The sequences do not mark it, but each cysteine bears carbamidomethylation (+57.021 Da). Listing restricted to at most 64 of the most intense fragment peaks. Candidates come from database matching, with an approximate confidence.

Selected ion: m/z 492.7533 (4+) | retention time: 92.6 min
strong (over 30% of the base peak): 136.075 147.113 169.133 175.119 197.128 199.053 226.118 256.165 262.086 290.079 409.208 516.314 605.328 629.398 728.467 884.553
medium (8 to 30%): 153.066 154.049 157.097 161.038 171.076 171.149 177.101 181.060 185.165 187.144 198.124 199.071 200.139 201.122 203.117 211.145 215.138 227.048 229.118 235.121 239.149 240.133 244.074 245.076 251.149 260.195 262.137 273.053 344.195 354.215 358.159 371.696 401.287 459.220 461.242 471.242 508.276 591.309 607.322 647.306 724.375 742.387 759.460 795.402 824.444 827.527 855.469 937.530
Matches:
  CEPQKLDELLHPVFDK | 0.99
PTMs: only the fixed ones | Chemical formula: C88H138N22O27S | Monoisotopic mass: 1966.9822 Da | Precursor error: +0.9 ppm | Matched intensity: 33% | Backbone bonds with an ion: 8 of 15 | Observed mass: 1966.984 Da
Peak annotations:
- 147.113: y1
- 262.086: a2
- 262.137: y2
- 290.079: b2
- 344.195: int(PVF)
- 354.215: int(PQK)
- 358.159: int(LDE)
- 371.696: y6^2+
- 409.208: y3
- 459.220: int(PVFD)
- 471.242: int(LDEL)
- 508.276: y4
- 605.328: y5
- 724.375: y6-18
- 742.387: y6
- 855.469: y7

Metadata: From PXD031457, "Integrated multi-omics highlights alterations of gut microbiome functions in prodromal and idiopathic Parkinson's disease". Sample details: organism: human gut metagenome; material: feces. Peptides were produced with trypsin as the protease. Instrument: Q Exactive HF.